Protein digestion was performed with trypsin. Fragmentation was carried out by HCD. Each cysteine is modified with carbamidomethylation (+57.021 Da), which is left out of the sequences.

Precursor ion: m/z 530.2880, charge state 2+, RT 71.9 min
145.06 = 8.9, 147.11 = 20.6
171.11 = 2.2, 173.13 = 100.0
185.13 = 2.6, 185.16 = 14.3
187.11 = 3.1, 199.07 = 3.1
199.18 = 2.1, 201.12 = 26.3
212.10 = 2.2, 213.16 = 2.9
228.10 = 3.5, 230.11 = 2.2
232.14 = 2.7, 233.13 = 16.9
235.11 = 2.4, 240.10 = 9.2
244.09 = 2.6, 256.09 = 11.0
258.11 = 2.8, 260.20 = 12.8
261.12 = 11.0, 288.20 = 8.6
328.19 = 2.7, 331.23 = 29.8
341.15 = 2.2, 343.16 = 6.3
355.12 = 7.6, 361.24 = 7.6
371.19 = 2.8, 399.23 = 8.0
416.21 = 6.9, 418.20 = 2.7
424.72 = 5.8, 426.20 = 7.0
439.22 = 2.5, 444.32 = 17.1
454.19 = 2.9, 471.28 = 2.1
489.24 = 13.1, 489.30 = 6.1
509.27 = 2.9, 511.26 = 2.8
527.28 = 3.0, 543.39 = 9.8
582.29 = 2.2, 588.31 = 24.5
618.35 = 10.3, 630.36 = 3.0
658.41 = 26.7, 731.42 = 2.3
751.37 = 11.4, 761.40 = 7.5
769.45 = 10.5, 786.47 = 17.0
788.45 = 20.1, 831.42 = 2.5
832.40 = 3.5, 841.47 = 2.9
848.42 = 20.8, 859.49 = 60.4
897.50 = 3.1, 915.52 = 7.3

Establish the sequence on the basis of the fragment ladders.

Precursor at m/z 530.2880 and 2+, hence neutral mass 1058.561 Da.

y series from the C-terminal end, starting value H2O + H+ (19.018):
y1 147.11: +128.09 = K
y2 260.20: +113.09 = L/I
y3 331.23: +71.03 = A
y4 444.32: +113.09 = L/I
y5 543.39: +99.07 = V
y6 658.41: +115.02 = D
y7 786.47: +128.06 = Q
y8 915.52: +129.05 = E
Intact peptide (MH+) less the final y ion: 144.05 = a gap consistent with G + S

The steps fix [144.05 Da]EQDVLALK, where a mass stands for residues that they leave open. I and L are not distinguished.

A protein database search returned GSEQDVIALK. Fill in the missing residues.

144.05: GS, 144.053 by calculation
Total: 1058.561 Da calculated, 1058.561 Da from the precursor.

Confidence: very high, 99%
Fragment assignments: y3 at 331.23 | y6 at 658.41 | y1 at 147.11 | y4 at 444.32 | y7 at 786.47 | y2 at 260.20 | b3-H2O at 256.09 | y7-NH3 at 769.45 | y5 at 543.39 | b2 at 145.06 | internal DVIA at 399.23 | y8 at 915.52 | internal QDV at 343.16 | y8-H2O at 897.50 | internal DVI at 328.19
Probably mixed in: TVAGLEQTLK (2+), giving b2 at 201.12 | y3 at 361.24 | y4 at 489.30 | y5 at 618.35 | y6 at 731.42 | y7 at 788.45 | y8 at 859.49